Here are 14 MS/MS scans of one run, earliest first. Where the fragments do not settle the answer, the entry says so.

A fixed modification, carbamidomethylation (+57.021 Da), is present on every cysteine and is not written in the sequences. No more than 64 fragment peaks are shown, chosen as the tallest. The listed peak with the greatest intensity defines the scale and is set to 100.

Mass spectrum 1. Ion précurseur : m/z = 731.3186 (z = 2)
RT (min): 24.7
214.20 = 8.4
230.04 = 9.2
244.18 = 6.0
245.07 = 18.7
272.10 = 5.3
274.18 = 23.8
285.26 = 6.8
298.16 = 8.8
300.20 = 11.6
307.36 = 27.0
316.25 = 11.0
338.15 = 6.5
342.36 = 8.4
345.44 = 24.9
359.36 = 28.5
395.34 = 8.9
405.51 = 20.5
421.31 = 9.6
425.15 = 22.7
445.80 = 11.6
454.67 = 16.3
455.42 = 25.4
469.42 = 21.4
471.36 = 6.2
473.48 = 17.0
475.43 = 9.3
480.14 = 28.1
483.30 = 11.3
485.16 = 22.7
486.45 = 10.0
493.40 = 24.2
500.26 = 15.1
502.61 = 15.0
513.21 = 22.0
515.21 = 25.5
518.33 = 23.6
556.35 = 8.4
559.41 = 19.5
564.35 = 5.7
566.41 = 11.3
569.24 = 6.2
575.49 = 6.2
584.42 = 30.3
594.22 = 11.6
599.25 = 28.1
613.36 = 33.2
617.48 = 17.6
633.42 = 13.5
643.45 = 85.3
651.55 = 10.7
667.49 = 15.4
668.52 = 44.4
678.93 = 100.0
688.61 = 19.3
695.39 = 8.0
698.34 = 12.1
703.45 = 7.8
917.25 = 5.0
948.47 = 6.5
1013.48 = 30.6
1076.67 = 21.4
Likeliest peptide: not identified

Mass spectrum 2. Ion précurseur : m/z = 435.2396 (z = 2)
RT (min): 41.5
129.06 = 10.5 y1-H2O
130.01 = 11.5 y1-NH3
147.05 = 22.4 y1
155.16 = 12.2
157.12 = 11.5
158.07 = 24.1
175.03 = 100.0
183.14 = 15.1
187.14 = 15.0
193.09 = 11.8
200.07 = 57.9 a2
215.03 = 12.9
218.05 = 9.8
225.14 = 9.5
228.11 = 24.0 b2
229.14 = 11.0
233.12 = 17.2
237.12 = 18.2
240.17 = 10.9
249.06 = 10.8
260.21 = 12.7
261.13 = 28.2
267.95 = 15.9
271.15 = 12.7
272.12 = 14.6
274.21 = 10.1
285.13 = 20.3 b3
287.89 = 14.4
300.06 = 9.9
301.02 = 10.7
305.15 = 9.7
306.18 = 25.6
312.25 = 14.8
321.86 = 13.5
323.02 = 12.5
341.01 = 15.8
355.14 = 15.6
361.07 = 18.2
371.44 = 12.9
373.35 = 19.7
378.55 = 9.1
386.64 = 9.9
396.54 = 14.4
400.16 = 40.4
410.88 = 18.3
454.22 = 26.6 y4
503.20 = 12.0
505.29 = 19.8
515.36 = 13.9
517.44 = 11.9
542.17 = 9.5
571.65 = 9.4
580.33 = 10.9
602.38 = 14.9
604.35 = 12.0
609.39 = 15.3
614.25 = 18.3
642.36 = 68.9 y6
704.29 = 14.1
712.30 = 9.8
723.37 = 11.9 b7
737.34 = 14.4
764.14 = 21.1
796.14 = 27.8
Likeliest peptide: NLGMLGHK
Est. probability: 0.80

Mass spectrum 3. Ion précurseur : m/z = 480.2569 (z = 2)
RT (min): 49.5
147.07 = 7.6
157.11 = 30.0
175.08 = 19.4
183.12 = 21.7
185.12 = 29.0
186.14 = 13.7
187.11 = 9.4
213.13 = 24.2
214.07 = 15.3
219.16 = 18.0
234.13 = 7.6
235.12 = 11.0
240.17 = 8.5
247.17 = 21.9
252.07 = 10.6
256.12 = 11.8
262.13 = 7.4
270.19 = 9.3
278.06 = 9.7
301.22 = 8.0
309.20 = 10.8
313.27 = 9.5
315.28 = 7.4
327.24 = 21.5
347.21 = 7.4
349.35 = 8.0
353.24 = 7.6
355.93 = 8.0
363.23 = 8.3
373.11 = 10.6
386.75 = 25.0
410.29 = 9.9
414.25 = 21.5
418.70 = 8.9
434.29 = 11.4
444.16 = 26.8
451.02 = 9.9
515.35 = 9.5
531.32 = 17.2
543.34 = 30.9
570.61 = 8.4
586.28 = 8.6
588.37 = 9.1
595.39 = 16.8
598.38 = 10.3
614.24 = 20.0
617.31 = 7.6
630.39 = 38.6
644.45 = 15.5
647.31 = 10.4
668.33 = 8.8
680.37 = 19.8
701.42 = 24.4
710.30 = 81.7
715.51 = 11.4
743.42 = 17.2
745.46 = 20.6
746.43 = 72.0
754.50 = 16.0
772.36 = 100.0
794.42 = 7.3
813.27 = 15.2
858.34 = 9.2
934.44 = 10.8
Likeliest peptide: not identified

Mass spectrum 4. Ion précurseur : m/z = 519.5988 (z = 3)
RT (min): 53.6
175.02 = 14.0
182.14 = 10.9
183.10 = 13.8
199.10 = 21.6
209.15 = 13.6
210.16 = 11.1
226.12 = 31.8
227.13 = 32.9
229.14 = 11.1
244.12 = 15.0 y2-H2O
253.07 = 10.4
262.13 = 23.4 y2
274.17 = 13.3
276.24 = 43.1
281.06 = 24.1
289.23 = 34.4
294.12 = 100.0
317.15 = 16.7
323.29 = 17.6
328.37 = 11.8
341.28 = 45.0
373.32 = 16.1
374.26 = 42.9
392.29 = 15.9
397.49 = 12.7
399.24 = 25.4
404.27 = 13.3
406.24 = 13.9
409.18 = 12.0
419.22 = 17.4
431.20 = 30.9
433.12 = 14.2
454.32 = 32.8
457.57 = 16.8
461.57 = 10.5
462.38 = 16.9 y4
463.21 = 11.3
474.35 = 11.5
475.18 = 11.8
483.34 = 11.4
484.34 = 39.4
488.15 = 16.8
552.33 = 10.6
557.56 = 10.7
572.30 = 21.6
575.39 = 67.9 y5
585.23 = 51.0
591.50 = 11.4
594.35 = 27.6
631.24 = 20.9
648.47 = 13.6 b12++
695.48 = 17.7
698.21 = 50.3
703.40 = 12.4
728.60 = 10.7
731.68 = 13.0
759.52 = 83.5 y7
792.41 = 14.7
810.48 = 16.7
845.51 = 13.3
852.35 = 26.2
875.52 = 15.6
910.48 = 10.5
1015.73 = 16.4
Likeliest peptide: YGSHHTDAILTVDK
Est. probability: 0.35

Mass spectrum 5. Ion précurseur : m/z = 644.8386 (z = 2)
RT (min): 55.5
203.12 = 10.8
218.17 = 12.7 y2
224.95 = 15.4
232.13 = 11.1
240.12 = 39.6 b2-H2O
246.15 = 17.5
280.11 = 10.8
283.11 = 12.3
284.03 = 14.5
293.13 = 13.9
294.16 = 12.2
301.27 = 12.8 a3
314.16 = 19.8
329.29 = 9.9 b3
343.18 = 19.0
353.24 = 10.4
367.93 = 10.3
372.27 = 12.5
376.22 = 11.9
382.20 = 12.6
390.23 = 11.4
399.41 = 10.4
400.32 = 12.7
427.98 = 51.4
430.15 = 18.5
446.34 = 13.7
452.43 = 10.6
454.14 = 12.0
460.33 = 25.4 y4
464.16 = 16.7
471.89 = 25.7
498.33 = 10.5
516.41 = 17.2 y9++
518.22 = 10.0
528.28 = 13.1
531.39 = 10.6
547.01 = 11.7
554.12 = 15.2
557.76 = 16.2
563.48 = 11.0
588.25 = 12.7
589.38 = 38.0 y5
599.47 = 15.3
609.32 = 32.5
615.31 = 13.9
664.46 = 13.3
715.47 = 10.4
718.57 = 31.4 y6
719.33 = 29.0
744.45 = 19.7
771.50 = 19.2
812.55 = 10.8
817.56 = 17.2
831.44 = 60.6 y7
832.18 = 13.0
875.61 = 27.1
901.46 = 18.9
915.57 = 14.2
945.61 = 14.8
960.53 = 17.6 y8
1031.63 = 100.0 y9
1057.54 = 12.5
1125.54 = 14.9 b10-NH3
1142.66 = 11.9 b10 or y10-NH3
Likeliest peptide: EKAELEEEIAK
Est. probability: 0.99
Modified residues: none

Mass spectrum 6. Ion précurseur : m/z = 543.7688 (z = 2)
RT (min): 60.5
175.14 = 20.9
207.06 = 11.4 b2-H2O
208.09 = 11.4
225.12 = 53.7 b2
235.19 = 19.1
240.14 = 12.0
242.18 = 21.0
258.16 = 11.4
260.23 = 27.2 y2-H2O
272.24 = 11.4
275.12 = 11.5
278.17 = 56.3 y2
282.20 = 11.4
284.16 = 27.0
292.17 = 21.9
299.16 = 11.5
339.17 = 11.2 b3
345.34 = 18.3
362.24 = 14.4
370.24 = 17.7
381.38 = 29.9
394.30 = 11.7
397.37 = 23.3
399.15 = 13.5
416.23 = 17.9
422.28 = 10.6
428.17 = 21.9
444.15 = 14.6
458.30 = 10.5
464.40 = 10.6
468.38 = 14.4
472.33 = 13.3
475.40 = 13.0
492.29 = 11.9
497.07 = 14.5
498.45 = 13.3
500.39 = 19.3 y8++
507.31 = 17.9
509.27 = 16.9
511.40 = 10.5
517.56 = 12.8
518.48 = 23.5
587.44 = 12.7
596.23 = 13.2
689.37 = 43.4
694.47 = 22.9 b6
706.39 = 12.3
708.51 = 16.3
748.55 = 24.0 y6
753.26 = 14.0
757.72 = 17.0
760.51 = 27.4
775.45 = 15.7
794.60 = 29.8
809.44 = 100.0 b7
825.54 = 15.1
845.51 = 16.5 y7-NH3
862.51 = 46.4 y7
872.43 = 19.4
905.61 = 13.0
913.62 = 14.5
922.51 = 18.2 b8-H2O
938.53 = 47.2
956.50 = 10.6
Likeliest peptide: SHNELLDMK
Est. probability: 0.95
Modified residues: none

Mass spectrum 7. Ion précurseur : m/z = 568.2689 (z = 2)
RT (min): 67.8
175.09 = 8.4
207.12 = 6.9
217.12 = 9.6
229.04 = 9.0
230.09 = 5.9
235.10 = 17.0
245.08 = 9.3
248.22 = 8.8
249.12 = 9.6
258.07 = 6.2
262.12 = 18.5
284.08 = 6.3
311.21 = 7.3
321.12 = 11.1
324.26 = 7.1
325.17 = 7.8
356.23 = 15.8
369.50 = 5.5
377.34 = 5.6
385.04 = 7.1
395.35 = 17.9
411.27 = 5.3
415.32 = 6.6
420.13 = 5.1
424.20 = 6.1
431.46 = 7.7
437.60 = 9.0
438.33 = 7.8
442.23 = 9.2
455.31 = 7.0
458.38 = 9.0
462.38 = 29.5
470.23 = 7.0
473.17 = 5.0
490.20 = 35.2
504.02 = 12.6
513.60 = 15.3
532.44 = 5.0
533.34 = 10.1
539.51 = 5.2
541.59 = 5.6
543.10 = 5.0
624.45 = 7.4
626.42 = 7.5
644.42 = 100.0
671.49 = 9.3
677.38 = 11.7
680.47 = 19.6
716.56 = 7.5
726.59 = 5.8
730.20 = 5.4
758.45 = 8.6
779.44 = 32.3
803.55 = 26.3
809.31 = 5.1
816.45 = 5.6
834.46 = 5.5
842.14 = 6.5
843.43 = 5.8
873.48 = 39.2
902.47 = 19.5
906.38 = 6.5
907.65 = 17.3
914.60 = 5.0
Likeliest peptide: unidentified

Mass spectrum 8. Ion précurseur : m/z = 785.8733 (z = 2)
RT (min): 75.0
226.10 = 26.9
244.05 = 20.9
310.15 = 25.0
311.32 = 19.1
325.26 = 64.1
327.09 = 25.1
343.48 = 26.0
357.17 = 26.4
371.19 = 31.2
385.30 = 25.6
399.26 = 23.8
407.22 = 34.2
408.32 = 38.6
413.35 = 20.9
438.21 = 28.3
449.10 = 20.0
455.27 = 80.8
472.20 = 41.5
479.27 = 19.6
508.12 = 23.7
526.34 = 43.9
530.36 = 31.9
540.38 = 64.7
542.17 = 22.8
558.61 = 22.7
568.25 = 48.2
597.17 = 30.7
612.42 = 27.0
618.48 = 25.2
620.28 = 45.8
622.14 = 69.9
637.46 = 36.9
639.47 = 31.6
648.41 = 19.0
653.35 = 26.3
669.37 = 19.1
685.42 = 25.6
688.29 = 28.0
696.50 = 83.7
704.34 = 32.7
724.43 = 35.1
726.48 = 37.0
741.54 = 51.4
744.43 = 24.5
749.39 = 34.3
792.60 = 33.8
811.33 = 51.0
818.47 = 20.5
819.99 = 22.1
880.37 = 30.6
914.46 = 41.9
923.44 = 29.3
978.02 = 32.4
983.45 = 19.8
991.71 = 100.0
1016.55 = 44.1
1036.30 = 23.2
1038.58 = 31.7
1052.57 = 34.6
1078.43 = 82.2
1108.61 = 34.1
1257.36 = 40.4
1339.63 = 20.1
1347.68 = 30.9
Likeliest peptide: no confident match

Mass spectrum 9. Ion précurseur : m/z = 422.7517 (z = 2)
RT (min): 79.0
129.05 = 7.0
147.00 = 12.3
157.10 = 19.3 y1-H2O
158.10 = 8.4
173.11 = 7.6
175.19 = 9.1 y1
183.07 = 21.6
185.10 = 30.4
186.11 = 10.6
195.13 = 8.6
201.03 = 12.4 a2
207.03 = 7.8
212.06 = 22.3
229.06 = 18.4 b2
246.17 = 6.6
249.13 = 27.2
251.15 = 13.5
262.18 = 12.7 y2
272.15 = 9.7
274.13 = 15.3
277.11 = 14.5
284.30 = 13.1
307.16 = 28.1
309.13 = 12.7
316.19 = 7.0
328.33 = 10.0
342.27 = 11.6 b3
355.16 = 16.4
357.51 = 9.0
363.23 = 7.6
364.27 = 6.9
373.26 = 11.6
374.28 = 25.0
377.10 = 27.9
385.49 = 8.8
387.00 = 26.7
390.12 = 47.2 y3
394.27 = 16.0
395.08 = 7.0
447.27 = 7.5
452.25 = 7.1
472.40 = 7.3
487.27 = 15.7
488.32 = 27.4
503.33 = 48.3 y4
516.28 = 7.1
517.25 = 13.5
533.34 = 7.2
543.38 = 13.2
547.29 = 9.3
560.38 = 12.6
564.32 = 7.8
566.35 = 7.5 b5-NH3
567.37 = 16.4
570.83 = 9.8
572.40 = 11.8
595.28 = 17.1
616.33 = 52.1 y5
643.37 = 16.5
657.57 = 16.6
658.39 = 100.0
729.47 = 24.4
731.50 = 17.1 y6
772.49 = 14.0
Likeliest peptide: IDLLQSR
Est. probability: 0.95
Modified residues: none

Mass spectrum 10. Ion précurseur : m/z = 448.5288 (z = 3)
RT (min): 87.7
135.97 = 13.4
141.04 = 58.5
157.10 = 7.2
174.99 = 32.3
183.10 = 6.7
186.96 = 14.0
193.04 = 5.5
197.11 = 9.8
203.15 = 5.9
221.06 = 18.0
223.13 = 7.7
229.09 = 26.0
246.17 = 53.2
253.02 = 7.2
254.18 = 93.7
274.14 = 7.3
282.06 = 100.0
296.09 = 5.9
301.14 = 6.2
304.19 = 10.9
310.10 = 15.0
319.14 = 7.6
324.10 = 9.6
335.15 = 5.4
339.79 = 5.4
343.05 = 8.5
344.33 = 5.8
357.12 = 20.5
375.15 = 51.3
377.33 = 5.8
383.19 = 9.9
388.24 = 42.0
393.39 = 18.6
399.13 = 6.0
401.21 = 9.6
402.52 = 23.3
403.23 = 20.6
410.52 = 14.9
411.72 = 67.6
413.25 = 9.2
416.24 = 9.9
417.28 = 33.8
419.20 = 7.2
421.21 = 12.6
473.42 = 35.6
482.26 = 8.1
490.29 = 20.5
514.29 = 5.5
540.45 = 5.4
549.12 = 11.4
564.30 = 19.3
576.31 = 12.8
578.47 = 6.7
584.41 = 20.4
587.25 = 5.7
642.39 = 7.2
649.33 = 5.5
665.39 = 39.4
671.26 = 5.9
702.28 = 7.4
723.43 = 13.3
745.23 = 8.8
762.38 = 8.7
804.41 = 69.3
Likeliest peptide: none found

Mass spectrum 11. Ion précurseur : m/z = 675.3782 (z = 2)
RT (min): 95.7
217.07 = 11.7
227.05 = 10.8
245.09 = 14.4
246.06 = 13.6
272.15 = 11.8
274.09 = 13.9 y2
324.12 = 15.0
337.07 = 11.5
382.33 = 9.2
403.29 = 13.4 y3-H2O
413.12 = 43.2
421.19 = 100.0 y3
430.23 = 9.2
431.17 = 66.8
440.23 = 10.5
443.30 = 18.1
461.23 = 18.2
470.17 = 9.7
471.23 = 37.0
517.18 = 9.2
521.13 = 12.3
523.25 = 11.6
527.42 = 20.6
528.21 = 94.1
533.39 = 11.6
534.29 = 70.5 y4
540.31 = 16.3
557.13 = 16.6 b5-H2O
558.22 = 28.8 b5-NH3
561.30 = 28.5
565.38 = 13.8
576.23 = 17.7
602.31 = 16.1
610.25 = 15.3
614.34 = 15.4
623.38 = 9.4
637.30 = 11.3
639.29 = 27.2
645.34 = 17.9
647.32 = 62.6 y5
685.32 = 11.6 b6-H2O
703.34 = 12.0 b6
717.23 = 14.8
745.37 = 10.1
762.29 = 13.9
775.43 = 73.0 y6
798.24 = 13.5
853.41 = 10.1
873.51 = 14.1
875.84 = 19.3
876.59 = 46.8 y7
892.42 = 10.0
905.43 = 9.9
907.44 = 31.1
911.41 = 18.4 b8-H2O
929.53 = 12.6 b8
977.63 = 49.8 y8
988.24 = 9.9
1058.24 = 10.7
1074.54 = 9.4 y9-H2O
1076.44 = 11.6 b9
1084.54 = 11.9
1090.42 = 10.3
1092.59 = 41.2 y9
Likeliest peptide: EKDTTQLIFVR
Est. probability: 0.99
Modified residues: none

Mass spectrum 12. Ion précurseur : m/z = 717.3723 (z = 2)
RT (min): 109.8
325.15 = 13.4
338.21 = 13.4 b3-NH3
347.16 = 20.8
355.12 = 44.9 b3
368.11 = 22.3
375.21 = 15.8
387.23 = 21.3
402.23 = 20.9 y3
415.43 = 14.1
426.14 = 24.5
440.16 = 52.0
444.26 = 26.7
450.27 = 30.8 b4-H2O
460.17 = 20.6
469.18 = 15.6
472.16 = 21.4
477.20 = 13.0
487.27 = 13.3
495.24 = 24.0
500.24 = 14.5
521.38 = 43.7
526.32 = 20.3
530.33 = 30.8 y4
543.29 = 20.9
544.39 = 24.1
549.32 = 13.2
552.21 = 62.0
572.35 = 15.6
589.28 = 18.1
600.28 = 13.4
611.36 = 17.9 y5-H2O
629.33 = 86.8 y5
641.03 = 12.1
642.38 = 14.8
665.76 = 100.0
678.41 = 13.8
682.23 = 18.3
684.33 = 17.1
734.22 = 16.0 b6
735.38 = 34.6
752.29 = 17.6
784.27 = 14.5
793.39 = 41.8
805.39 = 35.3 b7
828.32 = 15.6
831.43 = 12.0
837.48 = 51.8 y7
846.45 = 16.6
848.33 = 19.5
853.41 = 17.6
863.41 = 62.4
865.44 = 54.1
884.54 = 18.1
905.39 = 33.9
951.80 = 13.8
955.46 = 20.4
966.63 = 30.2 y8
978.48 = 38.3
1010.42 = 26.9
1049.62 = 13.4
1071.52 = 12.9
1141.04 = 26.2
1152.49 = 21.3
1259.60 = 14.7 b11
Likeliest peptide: (pyro)-QNEIEHAVQQVR
Est. probability: 0.60

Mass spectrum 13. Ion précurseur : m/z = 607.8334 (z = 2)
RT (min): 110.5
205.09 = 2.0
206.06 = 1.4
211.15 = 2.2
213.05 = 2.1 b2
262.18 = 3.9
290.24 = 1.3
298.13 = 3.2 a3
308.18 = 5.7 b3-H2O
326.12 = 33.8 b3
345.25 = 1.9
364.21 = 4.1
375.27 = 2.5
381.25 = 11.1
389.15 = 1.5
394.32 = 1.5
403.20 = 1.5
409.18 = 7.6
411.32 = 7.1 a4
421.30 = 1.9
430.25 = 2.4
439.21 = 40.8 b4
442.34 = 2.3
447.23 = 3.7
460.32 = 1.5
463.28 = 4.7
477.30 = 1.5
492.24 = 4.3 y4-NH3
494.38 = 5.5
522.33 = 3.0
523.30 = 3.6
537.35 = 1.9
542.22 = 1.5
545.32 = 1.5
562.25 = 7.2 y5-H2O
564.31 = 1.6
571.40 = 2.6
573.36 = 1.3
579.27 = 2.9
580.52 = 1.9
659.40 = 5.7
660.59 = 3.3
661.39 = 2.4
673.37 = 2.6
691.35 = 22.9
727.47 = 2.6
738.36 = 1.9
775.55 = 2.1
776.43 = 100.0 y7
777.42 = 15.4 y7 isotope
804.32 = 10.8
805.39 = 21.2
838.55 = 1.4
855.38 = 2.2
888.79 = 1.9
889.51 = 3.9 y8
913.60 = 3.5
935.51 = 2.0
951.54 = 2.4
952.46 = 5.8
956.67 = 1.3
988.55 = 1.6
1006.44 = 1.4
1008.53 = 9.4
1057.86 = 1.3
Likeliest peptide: DPLIPVANGYR
Est. probability: 0.35

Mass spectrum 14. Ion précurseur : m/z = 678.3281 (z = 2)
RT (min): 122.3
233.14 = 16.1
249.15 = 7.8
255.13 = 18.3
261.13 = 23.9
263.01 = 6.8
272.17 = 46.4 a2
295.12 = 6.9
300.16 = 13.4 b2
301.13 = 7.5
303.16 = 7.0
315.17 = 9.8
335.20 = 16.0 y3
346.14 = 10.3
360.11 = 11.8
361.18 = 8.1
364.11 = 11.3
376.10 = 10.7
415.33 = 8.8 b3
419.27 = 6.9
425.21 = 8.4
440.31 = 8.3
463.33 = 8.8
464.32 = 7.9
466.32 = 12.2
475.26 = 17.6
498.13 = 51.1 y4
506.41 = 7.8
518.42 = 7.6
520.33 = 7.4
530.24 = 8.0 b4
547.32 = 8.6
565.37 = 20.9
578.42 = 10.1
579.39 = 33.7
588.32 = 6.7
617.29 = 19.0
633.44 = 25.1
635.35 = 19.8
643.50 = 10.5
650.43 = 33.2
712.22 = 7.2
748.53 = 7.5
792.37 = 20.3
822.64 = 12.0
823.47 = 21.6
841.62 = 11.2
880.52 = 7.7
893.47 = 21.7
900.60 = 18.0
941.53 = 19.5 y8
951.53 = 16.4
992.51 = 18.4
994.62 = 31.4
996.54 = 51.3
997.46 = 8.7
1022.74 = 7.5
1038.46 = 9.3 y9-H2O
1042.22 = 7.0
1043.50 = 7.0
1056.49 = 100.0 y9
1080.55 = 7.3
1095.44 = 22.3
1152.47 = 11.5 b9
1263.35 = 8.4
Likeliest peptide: WIDDNTIYMGK
Est. probability: 0.85
Modified residues: none

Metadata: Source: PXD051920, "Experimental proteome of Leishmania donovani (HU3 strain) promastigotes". Sample organism: Leishmania donovani. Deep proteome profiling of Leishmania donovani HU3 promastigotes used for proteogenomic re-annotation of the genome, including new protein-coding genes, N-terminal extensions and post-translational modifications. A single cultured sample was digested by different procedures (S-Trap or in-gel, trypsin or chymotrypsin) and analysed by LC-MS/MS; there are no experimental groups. Conditions of this sample: strain: HU3; material: promastigote cells; time: mid-logarithmic growth phase; medium: RPMI with 10% fetal bovine serum and hemin. Proteolysis: trypsin. The instrument was LTQ Orbitrap Velos. Low-resolution MS/MS; allow 0.5 m/z on fragment masses.